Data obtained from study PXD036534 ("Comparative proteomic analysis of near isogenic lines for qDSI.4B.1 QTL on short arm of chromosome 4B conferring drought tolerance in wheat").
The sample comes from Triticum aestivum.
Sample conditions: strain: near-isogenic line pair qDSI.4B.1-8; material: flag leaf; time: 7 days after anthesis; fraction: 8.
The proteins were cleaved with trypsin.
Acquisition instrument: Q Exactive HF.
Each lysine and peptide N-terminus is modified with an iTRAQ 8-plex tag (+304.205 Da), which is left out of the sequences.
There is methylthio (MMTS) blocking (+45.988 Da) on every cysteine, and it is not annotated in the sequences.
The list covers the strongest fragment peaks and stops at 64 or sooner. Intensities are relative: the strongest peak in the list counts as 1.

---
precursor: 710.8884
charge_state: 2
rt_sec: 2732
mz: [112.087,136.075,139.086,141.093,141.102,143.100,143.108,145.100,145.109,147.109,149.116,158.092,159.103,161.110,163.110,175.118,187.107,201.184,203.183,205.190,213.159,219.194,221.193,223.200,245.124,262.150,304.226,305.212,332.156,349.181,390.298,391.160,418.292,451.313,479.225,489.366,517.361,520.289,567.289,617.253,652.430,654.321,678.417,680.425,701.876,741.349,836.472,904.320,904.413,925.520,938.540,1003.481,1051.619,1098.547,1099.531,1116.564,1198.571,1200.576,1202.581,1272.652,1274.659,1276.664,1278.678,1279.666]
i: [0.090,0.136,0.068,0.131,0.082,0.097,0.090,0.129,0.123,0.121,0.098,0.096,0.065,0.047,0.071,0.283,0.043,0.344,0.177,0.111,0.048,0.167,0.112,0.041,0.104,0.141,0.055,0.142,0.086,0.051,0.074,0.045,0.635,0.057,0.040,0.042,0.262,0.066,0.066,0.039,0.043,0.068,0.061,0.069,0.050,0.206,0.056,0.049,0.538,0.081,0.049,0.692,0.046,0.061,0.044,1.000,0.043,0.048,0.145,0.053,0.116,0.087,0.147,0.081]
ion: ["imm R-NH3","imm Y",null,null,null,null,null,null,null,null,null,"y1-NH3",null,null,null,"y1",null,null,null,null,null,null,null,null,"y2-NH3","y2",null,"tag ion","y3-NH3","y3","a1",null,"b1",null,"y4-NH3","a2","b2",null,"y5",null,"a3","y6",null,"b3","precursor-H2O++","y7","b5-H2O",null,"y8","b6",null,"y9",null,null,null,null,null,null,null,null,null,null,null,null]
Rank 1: LVYSSAFSSR 99%
Modified residues: only the fixed ones | Precursor mass error: -3.0 ppm | Share of listed intensity explained: 48% | Neutral mass: 1419.762 Da